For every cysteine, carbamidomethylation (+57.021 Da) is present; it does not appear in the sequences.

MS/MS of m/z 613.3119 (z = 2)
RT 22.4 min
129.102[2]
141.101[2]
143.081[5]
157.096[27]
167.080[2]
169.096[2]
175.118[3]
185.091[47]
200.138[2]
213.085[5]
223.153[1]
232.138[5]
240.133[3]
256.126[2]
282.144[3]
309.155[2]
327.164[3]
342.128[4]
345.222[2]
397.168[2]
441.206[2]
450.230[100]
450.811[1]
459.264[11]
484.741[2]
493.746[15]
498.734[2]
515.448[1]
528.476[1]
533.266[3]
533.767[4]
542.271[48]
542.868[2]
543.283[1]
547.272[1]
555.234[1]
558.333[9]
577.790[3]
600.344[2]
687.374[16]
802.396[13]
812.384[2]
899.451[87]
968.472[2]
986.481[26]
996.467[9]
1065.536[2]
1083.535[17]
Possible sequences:
1) AAPSPDEVNIGR [secure, 99%]
Elemental formula: C51H84N16O19 | Monoisotopic mass: 1224.6099 Da | Precursor mass error: -0.5 ppm | Share of listed intensity explained: 93% | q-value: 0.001 | Order taken from the database: none
Peak assignments:
141.101,internal AP-CO
143.081,b2
157.096,internal PS-CO
167.080,internal PS-H2O
169.096,internal AP
175.118,y1
185.091,internal PS
213.085,internal PD
232.138,y2
240.133,b3
256.126,internal APS
282.144,internal PSP
309.155,b4-H2O
327.164,b4
342.128,internal PDE
345.222,y3
397.168,internal PSPD
450.230,y8++
459.264,y4
484.741,y9-H2O++
493.746,y9++
533.266,y10-H2O++
542.271,y10++
555.234,internal PDEVN
558.333,y5
577.790,y11++
687.374,y6
802.396,y7
899.451,y8
968.472,y9-H2O
986.481,y9
1083.535,y10

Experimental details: The protease here was trypsin. Peptides were fragmented with HCD and the spectra were recorded on Orbitrap Exploris 480.